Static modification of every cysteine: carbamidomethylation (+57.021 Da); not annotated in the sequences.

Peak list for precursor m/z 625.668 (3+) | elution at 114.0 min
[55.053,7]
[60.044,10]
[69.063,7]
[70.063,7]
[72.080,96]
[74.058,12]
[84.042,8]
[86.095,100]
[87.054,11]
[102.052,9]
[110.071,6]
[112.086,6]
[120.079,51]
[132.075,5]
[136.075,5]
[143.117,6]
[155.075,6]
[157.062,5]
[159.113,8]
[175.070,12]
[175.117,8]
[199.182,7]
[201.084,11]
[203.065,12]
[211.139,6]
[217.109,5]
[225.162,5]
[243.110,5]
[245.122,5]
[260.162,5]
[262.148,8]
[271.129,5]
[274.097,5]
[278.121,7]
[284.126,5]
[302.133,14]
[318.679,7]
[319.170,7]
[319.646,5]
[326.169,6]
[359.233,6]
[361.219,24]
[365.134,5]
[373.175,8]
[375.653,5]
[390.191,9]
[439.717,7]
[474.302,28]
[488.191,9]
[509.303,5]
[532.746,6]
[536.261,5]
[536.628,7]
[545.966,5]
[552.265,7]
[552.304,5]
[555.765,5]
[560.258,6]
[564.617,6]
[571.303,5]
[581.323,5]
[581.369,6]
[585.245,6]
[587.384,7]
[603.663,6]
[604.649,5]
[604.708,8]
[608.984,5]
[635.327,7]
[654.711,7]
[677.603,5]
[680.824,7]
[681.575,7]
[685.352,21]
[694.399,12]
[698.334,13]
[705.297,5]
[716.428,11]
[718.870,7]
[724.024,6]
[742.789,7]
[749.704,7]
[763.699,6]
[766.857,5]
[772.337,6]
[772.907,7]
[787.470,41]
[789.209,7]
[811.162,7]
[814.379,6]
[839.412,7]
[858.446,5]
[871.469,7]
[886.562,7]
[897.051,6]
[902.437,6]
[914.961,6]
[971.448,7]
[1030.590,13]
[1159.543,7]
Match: SDVADPLFGSVAELIVSR
Certainty: 99%
Mods: none
Theoretical neutral mass: 1873.9785 Da
Share of listed intensity explained: 54%
Bonds covered: 15 of 17
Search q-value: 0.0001
From protein: Universal stress protein (uspA, I3R342)
Position in protein: 121-138
Precursor neutral mass: 1873.982 Da
Order taken from the database: S1-D2, S10-V11
Matched peaks: 175.117 is y1, 262.148 is y2, 361.219 is y3, 474.302 is y4, 587.384 is y5, 716.428 is y6, 787.470 is y7, 1030.590 is y10, 694.399 is y13^2+, 203.065 is b2, 302.133 is b3, 373.175 is b4, 488.191 is b5, 585.245 is b6, 698.334 is b7, 902.437 is b9, 1159.543 is b12, 245.122 is y2-NH3, 284.126 is b3-H2O, 971.448 is b10-H2O, 60.044 is a1, 175.070 is a2, 201.084 is AE internal, 326.169 is DPL internal, 70.063 is imm P, 72.080 is imm V, 86.095 is imm L/I, 112.086 is imm R-NH3, 120.079 is imm F

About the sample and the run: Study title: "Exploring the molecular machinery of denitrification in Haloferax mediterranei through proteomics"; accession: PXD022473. Species sampled: Haloferax mediterranei ATCC 33500. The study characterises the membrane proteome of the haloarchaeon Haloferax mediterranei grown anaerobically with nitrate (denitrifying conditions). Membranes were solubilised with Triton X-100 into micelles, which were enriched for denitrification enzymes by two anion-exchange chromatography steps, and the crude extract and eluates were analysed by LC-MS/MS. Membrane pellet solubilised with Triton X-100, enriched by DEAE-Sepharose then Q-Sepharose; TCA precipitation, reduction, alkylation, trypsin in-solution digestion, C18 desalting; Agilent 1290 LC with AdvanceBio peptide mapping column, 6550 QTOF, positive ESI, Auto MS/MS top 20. Conditions of this sample: strain: R-4 (ATCC 33500); material: membrane fraction (detergent micelles); genotype: wild type; treatment: anaerobic with 50 mM nitrate (denitrifying); time: 6 days anaerobic incubation; medium: 20% salt water with 0.5% yeast extract; extract: Triton X-100 solubilised membrane proteins; method: reversed-phase peptide LC, positive ESI QTOF, Auto MS/MS. The digest was prepared with trypsin. Fragmentation used: CID.